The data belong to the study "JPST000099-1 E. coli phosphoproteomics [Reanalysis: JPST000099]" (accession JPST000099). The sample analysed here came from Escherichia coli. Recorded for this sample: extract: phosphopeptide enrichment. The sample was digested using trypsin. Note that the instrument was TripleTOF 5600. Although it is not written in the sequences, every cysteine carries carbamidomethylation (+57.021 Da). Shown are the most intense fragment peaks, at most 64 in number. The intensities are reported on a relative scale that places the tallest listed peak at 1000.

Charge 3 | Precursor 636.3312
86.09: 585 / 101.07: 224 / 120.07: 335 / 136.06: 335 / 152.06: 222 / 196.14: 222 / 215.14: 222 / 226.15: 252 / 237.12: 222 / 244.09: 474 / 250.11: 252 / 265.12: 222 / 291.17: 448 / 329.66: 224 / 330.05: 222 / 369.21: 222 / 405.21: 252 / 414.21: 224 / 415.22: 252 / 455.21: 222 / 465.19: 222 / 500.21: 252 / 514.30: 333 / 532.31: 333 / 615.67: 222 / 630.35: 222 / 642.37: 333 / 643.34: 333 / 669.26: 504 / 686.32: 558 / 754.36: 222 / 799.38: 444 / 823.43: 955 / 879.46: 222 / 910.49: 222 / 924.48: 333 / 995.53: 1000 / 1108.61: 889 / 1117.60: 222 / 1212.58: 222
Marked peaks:
y3 +SGK	291.17
y5 +QL	532.31
y7 +YQ	823.43
y8 +T	924.48
y9 +A	995.53
y10 +I	1108.61
b5	500.21
b7 +WI	799.38
y5-H2O	514.30
y6-H2O	642.37
y6-NH3	643.34
b6-NH3	669.26
internal-TY	265.12
Best match: DQAANWIIATYQQLSGK
Confidence: good
Modifications: none
Error: +7.0 ppm
Intensity explained: 47%
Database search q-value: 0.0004
From protein: Mannosyl-3-phosphoglycerate phosphatase (yedP, Q8XB99)
Species: Escherichia coli